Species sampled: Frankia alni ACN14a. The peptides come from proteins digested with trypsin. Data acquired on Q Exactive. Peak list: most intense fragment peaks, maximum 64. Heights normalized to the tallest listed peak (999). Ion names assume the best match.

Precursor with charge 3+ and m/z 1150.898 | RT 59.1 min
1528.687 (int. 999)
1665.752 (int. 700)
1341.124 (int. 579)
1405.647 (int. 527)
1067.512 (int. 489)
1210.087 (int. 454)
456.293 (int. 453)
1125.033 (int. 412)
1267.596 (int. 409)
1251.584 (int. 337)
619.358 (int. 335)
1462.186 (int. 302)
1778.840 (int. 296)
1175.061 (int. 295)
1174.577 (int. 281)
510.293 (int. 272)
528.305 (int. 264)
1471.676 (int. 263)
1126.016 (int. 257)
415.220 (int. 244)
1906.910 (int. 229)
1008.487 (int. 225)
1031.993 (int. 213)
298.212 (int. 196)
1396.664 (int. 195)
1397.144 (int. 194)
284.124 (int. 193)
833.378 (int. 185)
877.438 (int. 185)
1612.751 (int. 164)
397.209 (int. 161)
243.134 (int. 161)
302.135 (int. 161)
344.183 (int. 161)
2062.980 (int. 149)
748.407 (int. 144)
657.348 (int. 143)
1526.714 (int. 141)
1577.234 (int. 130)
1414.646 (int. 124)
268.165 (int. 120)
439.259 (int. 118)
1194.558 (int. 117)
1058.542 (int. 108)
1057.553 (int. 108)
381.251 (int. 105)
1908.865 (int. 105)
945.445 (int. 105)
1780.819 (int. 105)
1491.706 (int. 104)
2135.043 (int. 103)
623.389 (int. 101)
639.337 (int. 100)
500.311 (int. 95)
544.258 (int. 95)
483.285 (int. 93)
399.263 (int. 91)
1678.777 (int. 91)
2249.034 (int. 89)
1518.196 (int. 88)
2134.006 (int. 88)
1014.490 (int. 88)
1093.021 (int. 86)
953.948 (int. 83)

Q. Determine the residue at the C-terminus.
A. Arginine, R.

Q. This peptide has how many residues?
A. The peptide is 31 residues long.

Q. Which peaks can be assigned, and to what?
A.
456.293,y4
619.358,y5 +Y
748.407,y6 +E
877.438,y7 +E
1008.487,y8 +M
1194.558,y9 +W
1251.584,y10 +G
1414.646,y11 +Y
1471.676,y12 +G
1528.687,y13 +G
1665.752,y14 +H
833.378,y14 2+
1778.840,y15 +L
1906.910,y16 +Q
953.948,y16 2+
2062.980,y18 +GV
1031.993,y18 2+
2134.006,y19 +A
1067.512,y19 2+
2249.034,y20 +D
1125.033,y20 2+
1174.577,y21 2+ +V
1210.087,y22 2+ +A
1267.596,y23 2+ +D
1341.124,y24 2+ +F
1405.647,y25 2+ +E
1462.186,y26 2+ +L
1526.714,y27 2+ +E
1577.234,y28 2+ +T
1612.751,y29 2+ +A
298.212,b3 +LLA
399.263,b4 +T
528.305,b5 +E
439.259,y4-NH3
945.445,y16-NH3 2+
1396.664,y25-H2O 2+
1397.144,y25-NH3 2+
1518.196,y27-NH3 2+
381.251,b4-H2O
510.293,b5-H2O
500.311,a5
243.134,EL internal
284.124,ATE-H2O internal
302.135,ATE internal
344.183,TEL internal
415.220,LATE internal

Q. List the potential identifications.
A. LLATELEFDAVDAGVQLHGGYGWMEEYPIAR
ID confidence: firm, 99%
Not ruled out: n/a

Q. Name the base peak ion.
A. The peak at m/z 1528.687 is the ion y13, which here means the last 13 residues (GGYGWMEEYPIAR), charge 1+.

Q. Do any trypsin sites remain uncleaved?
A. Missed cleavages: none.

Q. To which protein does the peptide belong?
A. Acyl-CoA dehydrogenase, long-chain specific (FRAAL3105, Q0RL56), residues 322 to 352 (not unique: other genes encoding it, 1).

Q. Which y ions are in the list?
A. y4, y5, y6, y7, y8, y9, y10, y11, y12, y13, y14, y15, y16, y18, y19, y20, y21, y22, y23, y24, y25, y26, y27, y28 and y29.